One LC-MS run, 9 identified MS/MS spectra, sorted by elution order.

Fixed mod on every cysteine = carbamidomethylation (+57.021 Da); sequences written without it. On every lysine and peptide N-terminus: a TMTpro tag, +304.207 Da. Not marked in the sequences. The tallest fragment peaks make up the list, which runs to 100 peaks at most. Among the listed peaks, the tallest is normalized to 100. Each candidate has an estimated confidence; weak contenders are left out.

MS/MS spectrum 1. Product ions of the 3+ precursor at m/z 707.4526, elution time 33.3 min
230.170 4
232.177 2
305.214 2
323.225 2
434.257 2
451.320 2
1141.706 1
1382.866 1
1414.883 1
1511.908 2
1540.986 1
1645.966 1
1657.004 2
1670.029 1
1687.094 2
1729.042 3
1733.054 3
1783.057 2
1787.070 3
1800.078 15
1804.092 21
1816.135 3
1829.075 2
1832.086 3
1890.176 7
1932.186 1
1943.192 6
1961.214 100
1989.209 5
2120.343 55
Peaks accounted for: 305.214: intact tag | 434.257: b1 | 451.320: y1 | 1141.706: y4 | 1540.986: b5 | 1670.029: b6 | 1687.094: y6 | 2120.343: parent
Peptide candidates:
1. EIKKEEK [85%]
Precursor mass error: +0.0 ppm
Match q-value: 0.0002

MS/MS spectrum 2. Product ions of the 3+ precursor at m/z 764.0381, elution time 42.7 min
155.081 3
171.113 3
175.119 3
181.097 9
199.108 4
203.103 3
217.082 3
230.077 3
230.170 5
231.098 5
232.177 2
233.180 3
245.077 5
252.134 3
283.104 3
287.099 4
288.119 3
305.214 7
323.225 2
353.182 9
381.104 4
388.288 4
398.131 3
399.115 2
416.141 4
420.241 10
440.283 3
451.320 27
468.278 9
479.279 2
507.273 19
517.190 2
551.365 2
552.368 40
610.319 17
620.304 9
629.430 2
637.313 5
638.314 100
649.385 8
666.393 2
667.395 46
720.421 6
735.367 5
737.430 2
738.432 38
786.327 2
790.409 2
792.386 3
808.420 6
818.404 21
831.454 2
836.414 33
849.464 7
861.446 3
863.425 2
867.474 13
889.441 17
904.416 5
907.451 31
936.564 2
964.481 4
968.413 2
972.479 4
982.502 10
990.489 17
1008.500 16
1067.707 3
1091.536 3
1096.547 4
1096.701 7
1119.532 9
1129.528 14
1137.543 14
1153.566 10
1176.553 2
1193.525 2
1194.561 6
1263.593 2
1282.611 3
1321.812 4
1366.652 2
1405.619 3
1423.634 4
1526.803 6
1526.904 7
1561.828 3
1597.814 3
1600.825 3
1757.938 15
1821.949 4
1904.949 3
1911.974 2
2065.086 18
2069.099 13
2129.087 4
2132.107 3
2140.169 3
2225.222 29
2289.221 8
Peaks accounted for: 171.113: int(PT-CO) | 181.097: int(PT-H2O) | 199.108: int(PT) | 203.103: int(TE-CO) | 217.082: int(DT) | 230.077: int(ND) | 231.098: int(TE) | 245.077: int(DE) | 287.099: int(GND) | 288.119: int(TEG) | 305.214: intact tag | 416.141: int(EGND) | 420.241: b1 | 451.320: y1 | 479.279: a2 | 507.273: b2 | 552.368: y2 | 610.319: a3 | 620.304: b3-H2O | 638.314: b3 | 649.385: y3-H2O | 667.395: y3 | 720.421: y4-H2O | 735.367: b4 | 738.432: y4 | 808.420: a5 | 818.404: b5-H2O | 836.414: b5 | 849.464: y5-H2O | 867.474: y5 | 889.441: b6-H2O | 907.451: b6 | 982.502: y6 | 990.489: b7-H2O | 1008.500: b7 | 1096.547: y7 | 1119.532: b8-H2O | 1137.543: b8 | 1153.566: y8 | 1176.553: b9-H2O | 1194.561: b9 | 1282.611: y9 | 1405.619: b11-H2O | 1423.634: b11
Peptide candidates:
1. DSMPTATEGNDEADTK [99%]
Precursor mass error: -0.1 ppm
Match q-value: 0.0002
Apparently also in the isolation window: YPVKPQPYEEQM(ox)R, charge 3, m/z 763.74; its peaks: 175.119: y1 | 968.413: y7 | 1096.701: b4 | 1193.525: y9 | 1321.812: b6 | 1821.949: y12

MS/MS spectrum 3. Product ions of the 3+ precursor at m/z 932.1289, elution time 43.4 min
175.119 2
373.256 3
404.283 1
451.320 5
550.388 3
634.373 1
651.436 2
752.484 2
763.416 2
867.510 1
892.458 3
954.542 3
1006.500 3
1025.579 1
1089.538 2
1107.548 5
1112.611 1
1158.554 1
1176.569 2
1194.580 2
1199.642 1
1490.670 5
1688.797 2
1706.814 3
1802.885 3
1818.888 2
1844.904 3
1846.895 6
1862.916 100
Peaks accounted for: 404.283: b1 | 451.320: y1 | 550.388: y2 | 634.373: b3 | 651.436: y3 | 752.484: y4 | 763.416: b4 | 867.510: y5 | 892.458: b5 | 954.542: y6 | 1006.500: b6 | 1025.579: y7 | 1089.538: b7-H2O | 1107.548: b7 | 1112.611: y8 | 1176.569: b8-H2O | 1194.580: b8 | 1199.642: y9
Peptide candidates:
1. VTEEENTSSGADASSASDTTVK [99%]
Precursor mass error: -0.0 ppm
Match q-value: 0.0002

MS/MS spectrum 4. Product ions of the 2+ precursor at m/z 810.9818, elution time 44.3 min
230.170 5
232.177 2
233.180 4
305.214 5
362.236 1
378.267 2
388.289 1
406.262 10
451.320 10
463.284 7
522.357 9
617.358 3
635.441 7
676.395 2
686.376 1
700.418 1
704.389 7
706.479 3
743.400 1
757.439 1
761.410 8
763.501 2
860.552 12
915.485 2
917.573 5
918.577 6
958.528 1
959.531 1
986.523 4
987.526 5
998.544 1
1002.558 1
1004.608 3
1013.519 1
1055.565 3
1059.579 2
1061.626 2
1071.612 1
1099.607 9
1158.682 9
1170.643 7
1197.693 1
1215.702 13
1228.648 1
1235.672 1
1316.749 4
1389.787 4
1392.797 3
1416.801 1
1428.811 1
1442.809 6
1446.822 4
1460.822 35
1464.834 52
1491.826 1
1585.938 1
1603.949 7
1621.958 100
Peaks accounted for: 305.214: intact tag | 378.267: a1 | 406.262: b1 | 451.320: y1 | 463.284: b2 | 522.357: y2 | 617.358: b4 | 635.441: y3 | 676.395: a5 | 686.376: b5-H2O | 704.389: b5 | 706.479: y4 | 743.400: b6-H2O | 761.410: b6 | 763.501: y5 | 860.552: y6 | 915.485: b8 | 917.573: y7 | 958.528: a9 | 959.531: a9 isotope | 986.523: b9 | 1004.608: y8 | 1061.626: y9 | 1071.612: a10 | 1099.607: b10 | 1158.682: y10 | 1170.643: b11 | 1197.693: y11-H2O | 1215.702: y11
Peptide candidates:
1. TGPGSGPGALAK [99%]
Precursor mass error: -0.1 ppm
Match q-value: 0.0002

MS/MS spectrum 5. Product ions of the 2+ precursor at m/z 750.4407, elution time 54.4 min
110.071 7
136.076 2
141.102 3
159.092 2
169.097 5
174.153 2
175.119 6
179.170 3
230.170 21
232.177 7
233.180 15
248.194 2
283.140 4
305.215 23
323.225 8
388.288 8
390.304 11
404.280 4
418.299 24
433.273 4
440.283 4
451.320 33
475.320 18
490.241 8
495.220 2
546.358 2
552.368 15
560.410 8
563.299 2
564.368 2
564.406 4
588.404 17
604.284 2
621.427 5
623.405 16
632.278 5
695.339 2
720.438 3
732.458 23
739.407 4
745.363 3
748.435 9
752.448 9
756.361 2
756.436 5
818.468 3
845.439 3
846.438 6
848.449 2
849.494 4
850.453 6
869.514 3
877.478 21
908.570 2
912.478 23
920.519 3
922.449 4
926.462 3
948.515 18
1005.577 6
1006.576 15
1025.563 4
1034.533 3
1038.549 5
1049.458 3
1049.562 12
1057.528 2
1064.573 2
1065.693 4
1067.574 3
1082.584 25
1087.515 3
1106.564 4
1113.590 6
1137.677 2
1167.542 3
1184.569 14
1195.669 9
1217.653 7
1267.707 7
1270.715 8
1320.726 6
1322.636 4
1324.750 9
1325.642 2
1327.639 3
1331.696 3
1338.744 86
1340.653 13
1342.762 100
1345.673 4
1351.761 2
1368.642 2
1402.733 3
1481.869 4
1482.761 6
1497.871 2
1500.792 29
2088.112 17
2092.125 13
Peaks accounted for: 305.215: intact tag | 390.304: a1 | 418.299: b1 | 451.320: y1 | 475.320: b2 | 552.368: y2 | 560.410: a3 | 588.404: b3 | 623.405: y3 | 720.438: a4 | 748.435: b4 | 752.448: y4 | 877.478: b5 | 912.478: y5 | 920.519: a6 | 948.515: b6 | 1025.563: y6 | 1049.562: b7 | 1064.573: y7-H2O | 1082.584: y7
Peptide candidates:
1. LGICEATK [99%]
Precursor mass error: -0.4 ppm
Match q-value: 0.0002

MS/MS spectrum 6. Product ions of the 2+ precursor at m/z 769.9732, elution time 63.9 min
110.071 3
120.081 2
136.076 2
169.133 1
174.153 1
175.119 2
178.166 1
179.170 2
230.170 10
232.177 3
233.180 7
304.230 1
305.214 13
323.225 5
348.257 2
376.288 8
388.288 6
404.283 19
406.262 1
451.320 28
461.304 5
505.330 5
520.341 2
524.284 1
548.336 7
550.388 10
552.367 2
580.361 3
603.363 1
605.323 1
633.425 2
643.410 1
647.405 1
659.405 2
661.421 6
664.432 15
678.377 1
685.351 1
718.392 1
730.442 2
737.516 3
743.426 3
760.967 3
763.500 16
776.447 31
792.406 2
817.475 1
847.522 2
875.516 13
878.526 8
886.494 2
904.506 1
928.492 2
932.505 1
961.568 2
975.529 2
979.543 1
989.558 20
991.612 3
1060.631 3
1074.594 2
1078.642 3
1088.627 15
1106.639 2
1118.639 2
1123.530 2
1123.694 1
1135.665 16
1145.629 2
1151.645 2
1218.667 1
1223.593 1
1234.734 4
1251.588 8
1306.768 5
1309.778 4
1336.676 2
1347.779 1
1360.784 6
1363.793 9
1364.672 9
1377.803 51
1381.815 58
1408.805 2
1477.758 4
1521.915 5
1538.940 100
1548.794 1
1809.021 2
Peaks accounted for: 305.214: intact tag | 376.288: a1 | 404.283: b1 | 451.320: y1 | 461.304: b2 | 520.341: a3 | 548.336: b3 | 550.388: y2 | 633.425: a4 | 643.410: b4-H2O | 647.405: y3-NH3 | 661.421: b4 | 664.432: y3 | 760.967: parent-H2O^2+ | 763.500: y4 | 776.447: b5 | 847.522: a6 | 875.516: b6 | 878.526: y5 | 961.568: a7 | 989.558: b7 | 991.612: y6 | 1060.631: y7-H2O | 1078.642: y7 | 1088.627: b8 | 1118.639: y8-NH3 | 1135.665: y8 | 1538.940: parent
Peptide candidates:
1. VGSLDVNVK [99%]
Precursor mass error: -0.4 ppm
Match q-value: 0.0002

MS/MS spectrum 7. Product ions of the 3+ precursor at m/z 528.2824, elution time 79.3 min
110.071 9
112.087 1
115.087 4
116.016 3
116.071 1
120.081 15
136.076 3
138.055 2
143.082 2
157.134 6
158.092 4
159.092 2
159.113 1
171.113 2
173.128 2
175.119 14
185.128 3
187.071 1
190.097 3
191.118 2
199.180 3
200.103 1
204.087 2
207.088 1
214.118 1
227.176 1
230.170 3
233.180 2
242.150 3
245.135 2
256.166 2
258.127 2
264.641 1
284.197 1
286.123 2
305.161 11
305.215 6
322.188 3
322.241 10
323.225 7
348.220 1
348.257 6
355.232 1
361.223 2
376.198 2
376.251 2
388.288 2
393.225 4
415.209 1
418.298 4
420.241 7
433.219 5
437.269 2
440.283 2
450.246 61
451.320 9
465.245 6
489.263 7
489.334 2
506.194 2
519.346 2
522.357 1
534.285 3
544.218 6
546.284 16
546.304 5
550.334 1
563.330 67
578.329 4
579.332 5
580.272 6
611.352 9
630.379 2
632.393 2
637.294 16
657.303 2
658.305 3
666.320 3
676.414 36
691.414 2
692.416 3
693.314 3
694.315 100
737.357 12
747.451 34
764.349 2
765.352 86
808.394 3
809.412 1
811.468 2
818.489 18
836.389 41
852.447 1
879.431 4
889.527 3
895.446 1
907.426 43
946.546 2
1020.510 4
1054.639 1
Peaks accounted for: 112.087: imm R-NH3 | 115.087: int(AA-CO) | 120.081: imm F | 143.082: int(AA) | 157.134: int(AI-CO) | 158.092: y1-NH3 | 171.113: int(LG) | 175.119: y1 | 185.128: int(AI) | 199.180: int(IL-CO) | 200.103: int(GAA) | 214.118: int(AAA) | 227.176: int(IL) | 242.150: int(LGA) | 256.166: int(AAI) | 284.197: int(ILG) | 305.161: y2-NH3 | 305.215: intact tag | 322.188: y2 | 355.232: int(AILG) | 376.198: y3-NH3 | 393.225: y3 | 420.241: b1 | 433.219: y4-NH3 | 450.246: y4 | 546.304: y5-NH3 | 563.330: y5 | 580.272: b2 | 637.294: b3 | 666.320: a4 | 676.414: y6 | 694.315: b4 | 737.357: a5 | 747.451: y7 | 765.352: b5 | 808.394: a6 | 818.489: y8 | 836.389: b6 | 879.431: a7 | 889.527: y9 | 907.426: b7 | 946.546: y10 | 1020.510: b8
Peptide candidates:
1. DCGGAAAILGAFR [99%]
Precursor mass error: -0.3 ppm
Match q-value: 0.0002

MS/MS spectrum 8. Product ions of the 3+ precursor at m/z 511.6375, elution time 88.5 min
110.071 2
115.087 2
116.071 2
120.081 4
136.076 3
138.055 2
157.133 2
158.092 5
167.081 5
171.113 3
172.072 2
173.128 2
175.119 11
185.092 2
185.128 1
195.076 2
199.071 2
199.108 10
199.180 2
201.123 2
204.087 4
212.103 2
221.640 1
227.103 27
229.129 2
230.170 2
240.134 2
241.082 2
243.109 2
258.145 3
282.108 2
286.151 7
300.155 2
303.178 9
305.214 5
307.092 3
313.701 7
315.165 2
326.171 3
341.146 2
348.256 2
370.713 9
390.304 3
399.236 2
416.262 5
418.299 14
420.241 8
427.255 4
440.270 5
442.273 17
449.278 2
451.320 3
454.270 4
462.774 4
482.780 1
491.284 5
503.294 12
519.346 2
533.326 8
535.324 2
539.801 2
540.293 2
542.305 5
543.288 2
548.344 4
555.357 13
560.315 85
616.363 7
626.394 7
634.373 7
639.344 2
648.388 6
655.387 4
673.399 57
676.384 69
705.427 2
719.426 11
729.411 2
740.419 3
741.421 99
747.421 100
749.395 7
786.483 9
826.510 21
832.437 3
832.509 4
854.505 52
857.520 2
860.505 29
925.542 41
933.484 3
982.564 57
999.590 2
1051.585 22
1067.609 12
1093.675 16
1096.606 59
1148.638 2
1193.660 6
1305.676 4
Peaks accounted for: 157.133: int(AI-CO) | 158.092: y1-NH3 | 171.113: int(LG) | 173.128: int(SI-CO) | 175.119: y1 | 185.128: int(AI) | 201.123: int(SI) | 229.129: y2-NH3 | 240.134: int(LGS-H2O) | 258.145: int(LGS) | 286.151: y3-NH3 | 303.178: y3 | 305.214: intact tag | 315.165: int(GSIG) | 390.304: a1 | 399.236: y4-NH3 | 416.262: y4 | 418.299: b1 | 427.255: int(EAIL) | 503.294: y5 | 519.346: a2 | 542.305: y6-H2O | 543.288: y6-NH3 | 560.315: y6 | 648.388: a3 | 655.387: y7-H2O | 673.399: y7 | 676.384: b3 | 719.426: a4 | 729.411: b4-H2O | 747.421: b4 | 786.483: y8 | 832.509: a5 | 857.520: y9 | 860.505: b5
Peptide candidates:
1. LEEAILGSIGAR [99%]
Precursor mass error: +0.8 ppm
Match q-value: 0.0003

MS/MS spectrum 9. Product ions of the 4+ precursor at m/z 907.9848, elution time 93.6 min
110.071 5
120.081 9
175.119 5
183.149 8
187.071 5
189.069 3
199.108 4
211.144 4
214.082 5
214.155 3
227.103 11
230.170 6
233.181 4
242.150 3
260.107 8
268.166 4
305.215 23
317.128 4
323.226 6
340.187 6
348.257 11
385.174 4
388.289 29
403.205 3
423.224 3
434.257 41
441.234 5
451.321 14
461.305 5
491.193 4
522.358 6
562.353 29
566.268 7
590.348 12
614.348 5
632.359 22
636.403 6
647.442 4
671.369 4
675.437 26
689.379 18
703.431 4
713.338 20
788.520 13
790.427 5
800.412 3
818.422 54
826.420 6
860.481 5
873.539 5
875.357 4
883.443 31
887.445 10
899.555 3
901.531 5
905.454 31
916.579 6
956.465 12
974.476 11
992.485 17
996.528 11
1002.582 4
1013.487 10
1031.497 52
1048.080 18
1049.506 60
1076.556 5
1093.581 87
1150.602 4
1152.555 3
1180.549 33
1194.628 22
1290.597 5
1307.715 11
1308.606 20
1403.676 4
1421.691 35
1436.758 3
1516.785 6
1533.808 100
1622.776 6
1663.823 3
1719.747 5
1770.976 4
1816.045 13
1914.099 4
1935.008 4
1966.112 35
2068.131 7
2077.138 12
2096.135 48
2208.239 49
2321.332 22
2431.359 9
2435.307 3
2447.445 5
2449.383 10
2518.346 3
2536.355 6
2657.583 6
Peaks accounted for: 120.081: imm F | 175.119: y1 | 183.149: int(PL-CO) | 187.071: int(GE) | 189.069: int(GM) | 199.108: int(PT) | 211.144: int(PL) | 214.155: int(QL-CO) | 227.103: int(PE) | 242.150: int(QL) | 260.107: int(MQ) | 268.166: int(PLG) | 305.215: intact tag | 317.128: int(GMQ) | 340.187: int(PEL) | 385.174: int(PTGE) | 403.205: y3 | 434.257: b1 | 441.234: int(PELT) | 562.353: int(EK) | 566.268: y4 | 614.348: b3-H2O | 632.359: b3 | 671.369: b4-H2O | 675.437: int(LEK) | 689.379: b4 | 713.338: y5 | 788.520: int(LLEK) | 790.427: a5 | 800.412: b5-H2O | 818.422: b5 | 826.420: y6 | 883.443: y7 | 887.445: b6-H2O | 905.454: b6 | 974.476: b7-H2O | 992.485: b7 | 996.528: y8 | 1031.497: b8-H2O | 1048.080: y15^2+ | 1049.506: b8 | 1076.556: y9-NH3 | 1093.581: y9 | 1152.555: a9 | 1180.549: b9 | 1194.628: y10 | 1290.597: b10-H2O | 1307.715: y11 | 1308.606: b10 | 1403.676: b11-H2O | 1421.691: b11 | 1436.758: y12 | 1533.808: y13 | 1663.823: b13 | 1966.112: y14 | 2068.131: a14 | 2077.138: y15-H2O | 2096.135: b14 | 2208.239: y16 | 2321.332: y17 | 2431.359: y18-H2O | 2435.307: b17 | 2449.383: y18 | 2518.346: b18-H2O | 2536.355: b18
Peptide candidates:
1. EPTGESSGMQLLEKPELTPLGIFYNNR [99%]
Precursor mass error: -0.1 ppm
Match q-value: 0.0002

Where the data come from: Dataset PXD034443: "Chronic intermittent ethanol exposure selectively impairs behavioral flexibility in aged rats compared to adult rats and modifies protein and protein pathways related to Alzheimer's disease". Derived from Rattus norvegicus. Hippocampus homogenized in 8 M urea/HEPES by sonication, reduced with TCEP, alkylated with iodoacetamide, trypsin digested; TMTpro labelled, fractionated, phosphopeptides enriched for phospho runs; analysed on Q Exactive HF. The sample: material: hippocampus; time: aged (70 weeks old at start); tmt mix: ethanol gavage and water gavage rats; fraction: 8. Peptides were generated by digestion with trypsin. Instrument: Q Exactive HF.